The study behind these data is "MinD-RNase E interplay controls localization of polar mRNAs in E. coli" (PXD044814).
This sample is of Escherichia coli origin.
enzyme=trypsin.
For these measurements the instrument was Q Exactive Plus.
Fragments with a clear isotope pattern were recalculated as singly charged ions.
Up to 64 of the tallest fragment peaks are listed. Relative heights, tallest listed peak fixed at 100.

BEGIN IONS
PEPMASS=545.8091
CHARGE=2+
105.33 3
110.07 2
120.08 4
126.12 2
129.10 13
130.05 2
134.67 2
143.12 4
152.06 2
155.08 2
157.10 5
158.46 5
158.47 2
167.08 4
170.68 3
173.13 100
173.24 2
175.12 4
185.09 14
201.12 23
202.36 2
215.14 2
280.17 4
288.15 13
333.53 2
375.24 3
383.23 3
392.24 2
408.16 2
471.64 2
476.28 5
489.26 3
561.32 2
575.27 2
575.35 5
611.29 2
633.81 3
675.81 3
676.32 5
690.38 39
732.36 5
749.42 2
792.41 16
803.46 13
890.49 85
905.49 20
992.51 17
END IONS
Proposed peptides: {"SISIDVTSIR": 0.99}
Mods: none
Elemental formula: C46H83N13O17
Mass error: +0.6 ppm
Matched intensity: 63%
Bonds covered: 7 of 9
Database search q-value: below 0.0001
Source protein: Mechanosensing system component YbdG (ybdG, P0AAT4)
Protein positions: 266-275
Species: Escherichia coli
Precursor neutral mass: 1089.604 Da
Assigned peaks:
- 173.13: a2
- 175.12: y1
- 201.12: b2
- 288.15: b3
- 375.24: y3
- 383.23: b4-H2O
- 476.28: y4
- 575.35: y5
- 690.38: y6
- 803.46: y7
- 890.49: y8